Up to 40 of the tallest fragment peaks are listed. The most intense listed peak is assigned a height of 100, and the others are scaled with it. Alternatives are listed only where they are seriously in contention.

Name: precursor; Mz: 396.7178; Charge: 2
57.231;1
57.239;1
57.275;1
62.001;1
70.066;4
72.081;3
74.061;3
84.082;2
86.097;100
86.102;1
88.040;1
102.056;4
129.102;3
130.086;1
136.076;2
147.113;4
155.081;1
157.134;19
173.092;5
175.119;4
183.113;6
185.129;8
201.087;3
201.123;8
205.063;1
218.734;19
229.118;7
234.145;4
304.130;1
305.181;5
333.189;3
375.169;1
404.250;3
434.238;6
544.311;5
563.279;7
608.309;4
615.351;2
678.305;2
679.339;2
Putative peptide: LAGM[Oxidation]VASK (near certain, 99%)
Formula: C33H61N9O11S
Calculated mass: 791.4211 Da
Explained intensity: 64%
From protein: 26S proteasome non-ATPase regulatory subunit 1 (Rpn2, Q9V3P6)
Position in protein: 60-67
Stretches of unproven order: G3-M4
Assigned peaks: 147.113 y1, 234.145 y2, 305.181 y3, 404.250 y4, 608.309 y6, 679.339 y7, 185.129 b2, 129.102 y1-H2O, 130.086 y1-NH3, 544.311 y6-CH4SO, 157.134 a2, 205.063 internal-GM[Oxidation], 304.130 internal-GM[Oxidation]V, 375.169 internal-AGM[Oxidation]V, 72.081 immonium V, 84.082 immonium K-NH3, 86.097 immonium L/I
Probable second peptide in the scan: LDETTGR/2 at m/z 396.20, with 175.119 y1, 229.118 b2, 333.189 y3, 434.238 y4, 563.279 y5, 678.305 y6

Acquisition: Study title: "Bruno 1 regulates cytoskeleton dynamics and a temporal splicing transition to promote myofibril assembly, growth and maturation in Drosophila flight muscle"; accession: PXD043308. The sample was obtained from Drosophila melanogaster. Protein cleavage by trypsin. Mass spectrometer: Q Exactive HF. Fragmentation method: HCD.